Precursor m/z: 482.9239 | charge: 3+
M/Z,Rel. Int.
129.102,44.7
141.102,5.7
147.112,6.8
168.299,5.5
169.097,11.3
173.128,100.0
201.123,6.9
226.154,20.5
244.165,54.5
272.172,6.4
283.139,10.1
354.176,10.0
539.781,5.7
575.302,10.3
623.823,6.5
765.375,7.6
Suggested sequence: SLPANAKDDYKPK
Conf.: 99%
PTMs: none | Monoisotopic mass: 1445.7514 Da | Matched intensity: 96% | Bonds covered: 6 of 12 | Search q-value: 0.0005 | Measured neutral mass: 1445.750 Da | Termini: one end was not made by the enzyme
Fragment assignments: y1-H2O = 129.102 | internal PA-CO = 141.102 | y1 = 147.112 | internal PA = 169.097 | a2 = 173.128 | b2 = 201.123 | y2-H2O = 226.154 | y2 = 244.165 | internal PAN = 283.139 | internal PANA = 354.176 | y9^2 = 539.781 | y10^2 = 575.302 | y11^2 = 623.823 | y6 = 765.375

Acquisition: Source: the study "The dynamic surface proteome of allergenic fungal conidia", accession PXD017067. Protease for the digest: trypsin. The instrument used was Q Exactive.